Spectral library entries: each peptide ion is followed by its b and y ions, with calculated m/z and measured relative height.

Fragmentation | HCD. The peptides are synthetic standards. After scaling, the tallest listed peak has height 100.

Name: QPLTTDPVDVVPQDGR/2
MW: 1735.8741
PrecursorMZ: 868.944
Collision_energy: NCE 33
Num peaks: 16
175.12 36 y1
226.12 10 b2
232.14 57 y2
339.20 13 b3
347.17 5 y3
572.28 100 y5
671.35 16 y6
770.42 24 y7
885.44 23 y8
967.47 8 b9
984.51 17 y9
1066.54 5 b10
1081.56 90 y10
1196.59 11 y11
1297.64 16 y12
1398.69 10 y13

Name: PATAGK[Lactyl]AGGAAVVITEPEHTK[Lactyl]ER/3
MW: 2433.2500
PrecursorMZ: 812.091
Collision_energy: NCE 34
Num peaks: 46
169.10 17 b2
175.12 8 y1
270.14 13 b3
304.16 3 y2
341.18 7 b4
371.70 4 y5++
392.20 5 b9++
398.20 3 b5
427.72 11 b10++
463.24 11 b11++
484.74 23 y7++
504.28 4 y3
512.77 8 b12++
549.26 1 y8++
562.31 3 b13++
598.32 9 b6
599.79 5 y9++
605.33 9 y4
656.33 7 y10++
669.36 6 b7
705.86 4 y11++
726.38 2 b8
742.38 15 y5
755.40 4 y12++
783.40 5 b9
790.92 2 y13++
826.44 3 y14++
854.44 14 b10
854.95 1 y15++
871.43 5 y6
883.46 4 y16++
918.98 4 y17++
925.47 33 b11
968.48 100 y7
1024.54 27 b12
1047.54 3 y19++
1083.06 2 y20++
1097.52 22 y8
1123.61 15 b13
1133.59 2 y21++
1198.57 57 y9
1311.65 38 y10
1410.72 23 y11
1509.79 7 y12
1580.83 3 y13
1765.91 1 y16

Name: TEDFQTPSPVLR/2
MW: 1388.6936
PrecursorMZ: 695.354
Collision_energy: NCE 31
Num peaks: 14
175.12 100 y1
231.10 37 b2
346.12 48 b3
484.32 9 y4
621.25 4 b5
644.83 14 y11++
668.41 63 y6
722.30 2 b6
769.46 42 y7
897.52 7 y8
1044.58 4 y9
1159.61 9 y10
1215.59 2 b11
1288.65 12 y11

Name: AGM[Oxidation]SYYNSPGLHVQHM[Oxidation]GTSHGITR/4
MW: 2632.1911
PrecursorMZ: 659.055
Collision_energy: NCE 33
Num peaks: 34
129.07 8 b2
175.12 13 y1
276.10 29 b3
276.17 5 y2
292.17 7 y5++
363.13 9 b4
386.21 13 y7++
414.72 4 y8++
446.27 20 y4
488.24 11 y9++
492.91 14 y13+++
530.60 4 y14+++
556.77 13 y10++
581.96 66 y16+++
583.33 12 y5
610.97 34 y17+++
620.80 6 y11++
648.99 15 y18+++
670.33 9 y12++
670.36 8 y6
703.34 31 y19+++
738.86 31 y13++
757.70 9 y20+++
786.71 6 y21+++
795.40 6 y14++
823.91 17 y15++
828.43 32 y8
872.44 100 y16++
915.96 29 y17++
972.98 43 y18++
975.47 37 y9
1054.51 17 y19++
1112.53 7 y10
1240.59 7 y11

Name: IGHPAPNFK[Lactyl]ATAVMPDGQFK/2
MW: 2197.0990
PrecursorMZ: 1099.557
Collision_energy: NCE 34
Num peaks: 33
147.11 10 y1
171.11 2 b2
294.18 29 y2
308.17 100 b3
405.22 14 b4
422.24 3 y3
476.26 41 b5
479.26 54 y4
594.29 6 y5
603.82 4 b11++
687.36 5 b7
691.34 98 y6
822.38 45 y7
834.43 7 b8
861.93 11 y15++
921.45 15 y8
945.97 5 y17++
992.49 13 y9
1014.50 5 y18++
1034.54 10 b9
1093.53 18 y10
1105.58 6 b10
1164.57 21 y11
1206.63 6 b11
1277.66 7 b12
1364.69 9 y12
1376.73 18 b13
1507.77 17 b14
1511.76 5 y13
1719.85 2 b16
1722.85 19 y15
1793.89 3 y16
1890.94 8 y17

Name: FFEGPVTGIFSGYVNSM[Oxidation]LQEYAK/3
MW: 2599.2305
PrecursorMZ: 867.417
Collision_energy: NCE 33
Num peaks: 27
147.11 48 y1
218.15 38 y2
295.14 45 b2
381.21 39 y3
424.19 10 b3
481.21 9 b4
493.24 7 y8++
510.26 48 y4
638.31 37 y5
677.33 12 b6
751.40 53 y6
778.38 15 b7
835.40 31 b8
898.43 18 y7
948.48 42 b9
962.46 9 y17++
985.47 60 y8
1060.52 8 y19++
1095.55 11 b10
1099.51 100 y9
1182.58 10 b11
1198.58 29 y10
1239.60 27 b12
1361.64 14 y11
1418.66 10 y12
1505.69 10 y13
1652.76 8 y14

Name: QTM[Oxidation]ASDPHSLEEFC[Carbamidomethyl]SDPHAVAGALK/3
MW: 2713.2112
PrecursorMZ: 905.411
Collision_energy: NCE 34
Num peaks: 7
147.11 85 y1
260.20 15 y2
432.26 14 y9++
459.29 26 y5
558.36 19 y6
629.40 23 y7
863.51 100 y9

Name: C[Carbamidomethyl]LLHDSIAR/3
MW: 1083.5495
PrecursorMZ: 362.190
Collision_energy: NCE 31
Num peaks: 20
175.12 31 y1
180.12 5 y3++
262.64 11 b4++
274.12 9 b2
320.15 11 b5++
349.68 100 y6++
359.24 18 y3
363.67 2 b6++
387.21 6 b3
406.22 47 y7++
420.21 15 b7++
446.27 34 y4
462.77 16 y8++
524.26 6 b4
561.30 70 y5
639.29 2 b5
698.36 16 y6
726.32 2 b6
811.44 1 y7
839.41 1 b7

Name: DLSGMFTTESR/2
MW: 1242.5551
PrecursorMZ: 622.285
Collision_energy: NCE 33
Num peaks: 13
175.12 37 y1
229.12 37 b2
262.15 21 y2
316.15 8 b3
373.17 5 b4
391.19 3 y3
492.24 16 y4
504.21 3 b5
593.29 43 y5
740.36 87 y6
871.40 19 y7
928.42 53 y8
1015.45 100 y9

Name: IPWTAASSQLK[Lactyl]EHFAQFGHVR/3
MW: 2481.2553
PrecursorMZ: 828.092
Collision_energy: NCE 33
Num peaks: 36
175.12 25 y1
211.14 27 b2
274.19 5 y2
397.22 6 b3
411.25 6 y3
468.27 15 y4
498.27 5 b4
549.78 9 y9++
569.31 3 b5
614.30 3 y10++
615.34 15 y5
714.36 12 y11++
743.39 15 y6
770.90 8 y12++
814.43 35 y7
834.92 5 b14++
834.93 5 y13++
870.44 3 b15++
878.45 23 y14++
921.97 31 y15++
942.47 4 b9
957.48 52 y16++
961.50 36 y8
993.00 53 y17++
1043.53 100 y18++
1055.55 3 b10
1098.56 47 y9
1136.57 45 y19++
1185.09 7 y20++
1227.60 36 y10
1427.72 24 y11
1540.80 9 y12
1668.84 3 b14
1668.86 3 y13
1755.89 3 y14
1842.92 3 y15

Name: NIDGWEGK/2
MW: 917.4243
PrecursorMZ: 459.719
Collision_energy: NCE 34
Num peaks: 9
147.11 77 y1
204.13 74 y2
228.13 23 b2
333.18 47 y3
343.16 5 b3
519.26 14 y4
576.28 53 y5
691.30 100 y6
804.39 8 y7